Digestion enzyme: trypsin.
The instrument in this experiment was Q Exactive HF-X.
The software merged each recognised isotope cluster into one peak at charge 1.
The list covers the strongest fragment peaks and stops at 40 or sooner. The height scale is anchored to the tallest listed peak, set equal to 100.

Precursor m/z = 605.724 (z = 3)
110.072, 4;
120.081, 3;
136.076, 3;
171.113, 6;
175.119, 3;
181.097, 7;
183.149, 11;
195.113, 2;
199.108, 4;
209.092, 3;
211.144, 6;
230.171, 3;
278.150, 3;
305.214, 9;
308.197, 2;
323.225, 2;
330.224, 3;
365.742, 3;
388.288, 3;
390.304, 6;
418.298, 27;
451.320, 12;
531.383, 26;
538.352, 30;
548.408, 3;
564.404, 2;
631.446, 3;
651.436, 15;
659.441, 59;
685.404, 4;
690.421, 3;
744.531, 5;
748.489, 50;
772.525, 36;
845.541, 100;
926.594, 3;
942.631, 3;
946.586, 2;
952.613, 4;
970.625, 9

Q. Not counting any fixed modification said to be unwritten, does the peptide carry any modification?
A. Yes: a TMTpro tag on the N-terminus and a TMTpro tag on K11.

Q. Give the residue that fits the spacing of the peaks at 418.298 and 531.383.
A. The difference is 113.085, which corresponds to leucine or isoleucine (L/I), residue mass 113.084.

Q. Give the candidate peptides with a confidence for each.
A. [+304.2071]-LIQLPTPPLSK[+304.2071] 99%

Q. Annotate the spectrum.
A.
451.320  y1
538.352  y2
651.436  y3
748.489  y4
845.541  y5
946.586  y6
418.298  b1
531.383  b2
659.441  b3
772.525  b4
970.625  b6
365.742  y4-H2O(2+)
952.613  b6-H2O
390.304  a1
631.446  a3
744.531  a4
942.631  a6
171.113  internal PT-CO
181.097  internal PT-H2O
183.149  internal LP-CO
195.113  internal PP
199.108  internal PT
211.144  internal LP
308.197  internal PPL
305.214  cleaved tag

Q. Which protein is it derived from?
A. Choline/ethanolaminephosphotransferase 1 (CEPT1, A0A9F5IXS0), residues 35 to 45.

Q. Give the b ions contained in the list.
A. b1, b2, b3, b4 and b6.

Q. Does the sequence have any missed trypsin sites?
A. Zero.

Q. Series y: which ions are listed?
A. y1, y2, y3, y4, y5 and y6.